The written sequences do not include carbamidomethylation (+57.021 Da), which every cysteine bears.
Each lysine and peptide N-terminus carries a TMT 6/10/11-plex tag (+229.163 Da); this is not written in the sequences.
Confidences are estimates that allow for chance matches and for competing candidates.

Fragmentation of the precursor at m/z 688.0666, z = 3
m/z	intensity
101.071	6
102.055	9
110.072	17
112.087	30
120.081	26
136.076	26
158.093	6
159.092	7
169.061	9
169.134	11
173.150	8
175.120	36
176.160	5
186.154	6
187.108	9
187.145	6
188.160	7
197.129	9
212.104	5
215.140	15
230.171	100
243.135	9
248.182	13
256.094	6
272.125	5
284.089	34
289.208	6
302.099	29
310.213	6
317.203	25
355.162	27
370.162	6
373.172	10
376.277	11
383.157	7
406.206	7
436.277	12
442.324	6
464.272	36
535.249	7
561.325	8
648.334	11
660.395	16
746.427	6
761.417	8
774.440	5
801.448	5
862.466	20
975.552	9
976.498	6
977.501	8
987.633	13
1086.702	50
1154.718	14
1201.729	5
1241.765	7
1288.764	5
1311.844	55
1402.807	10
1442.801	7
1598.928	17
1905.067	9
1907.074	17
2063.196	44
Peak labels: y1 +R (175.120), y6 (987.633), y7 +V (1086.702), y8 +D (1201.729), y9 +S (1288.764), y10 +N (1402.807), y12 +PV (1598.928), b1 +S (317.203), b2 +F (464.272), b3 +P (561.325), b4 +V (660.395), b5 +N (774.440), b7 +SD (976.498), y1-NH3 (158.093), a1 (289.208), a2 (436.277), internal DVG (272.125), imm R-NH3 (112.087), imm F (120.081), imm W (159.092), whole tag (230.171)
Proposed sequence: SFPVNSDVGVLKWR
Probability correct: 99%
PTMs: only the fixed ones
Molecular formula: C90[13C]8H154N22[15N]2O24
Calculated mass: 2061.1777 Da
Precursor error: +0.1 ppm
Matched intensity: 44%
Protein's organism: Homo sapiens
Measured neutral mass: 2061.178 Da

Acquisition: Taxon: Homo sapiens. Enzyme used for proteolysis: trypsin. Spectra were acquired on Q Exactive HF-X. Fragments with a clear isotope pattern were recalculated as singly charged ions.